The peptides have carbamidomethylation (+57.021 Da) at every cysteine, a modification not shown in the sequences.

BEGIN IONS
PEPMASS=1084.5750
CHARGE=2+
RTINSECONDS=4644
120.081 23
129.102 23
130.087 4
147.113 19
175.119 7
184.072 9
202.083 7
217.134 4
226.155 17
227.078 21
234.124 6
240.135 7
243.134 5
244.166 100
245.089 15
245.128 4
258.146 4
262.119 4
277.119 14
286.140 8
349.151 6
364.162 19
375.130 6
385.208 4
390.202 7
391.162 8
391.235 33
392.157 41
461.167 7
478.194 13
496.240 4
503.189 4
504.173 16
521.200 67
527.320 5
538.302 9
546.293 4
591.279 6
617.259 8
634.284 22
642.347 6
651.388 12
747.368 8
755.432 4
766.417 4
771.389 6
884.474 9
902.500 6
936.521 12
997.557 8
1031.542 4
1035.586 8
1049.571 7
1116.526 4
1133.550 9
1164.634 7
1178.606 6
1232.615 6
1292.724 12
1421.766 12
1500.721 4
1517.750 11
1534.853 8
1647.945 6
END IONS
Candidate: (+43.01)-SNFELLEKEVGLDLFFPK
Est. probability: 0.99
Alternatives: none in contention
Modified residues: carbamylation on the N-terminus | Chemical formula: C102H154N22O30 | Theoretical neutral mass: 2167.1201 Da | Precursor error: +7.1 ppm | Matched intensity: 84% | Bonds covered: 15 of 17 | From protein: Protein-tyrosine kinase 2-beta (PTK2B, Q14289) | Protein positions: 199-216 | Organism: Homo sapiens | Measured neutral mass: 2167.135 Da
Fragment ions: immonium F = 120.081, y1-H2O = 129.102, y1-NH3 = 130.087, y1 = 147.113, internal FP-CO = 217.134, y2-H2O = 226.155, b2-H2O = 227.078, internal NF-CO = 234.124, internal EK-H2O = 240.135, internal EL = 243.134, y2 = 244.166, b2 = 245.089, internal FP = 245.128, internal EK = 258.146, internal NF = 262.119, internal FE = 277.119, internal EVG = 286.140, a3 = 364.162, b3-NH3 = 375.130, internal VGLD = 385.208, internal FEL = 390.202, internal NFE = 391.162, y3 = 391.235, b3 = 392.157, b4-H2O = 503.189, b4-NH3 = 504.173, b4 = 521.200, y4 = 538.302, b5-NH3 = 617.259, b5 = 634.284, y5 = 651.388, b6 = 747.368, y6 = 766.417, y8 = 936.521, y9 = 1035.586, b9-NH3 = 1116.526, b9 = 1133.550, y10 = 1164.634, b10 = 1232.615, y11 = 1292.724, y12 = 1421.766, b13-NH3 = 1500.721, b13 = 1517.750, y13 = 1534.853, y14 = 1647.945

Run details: Species sampled: Homo sapiens. The digestion used trypsin. Precursors were fragmented using HCD.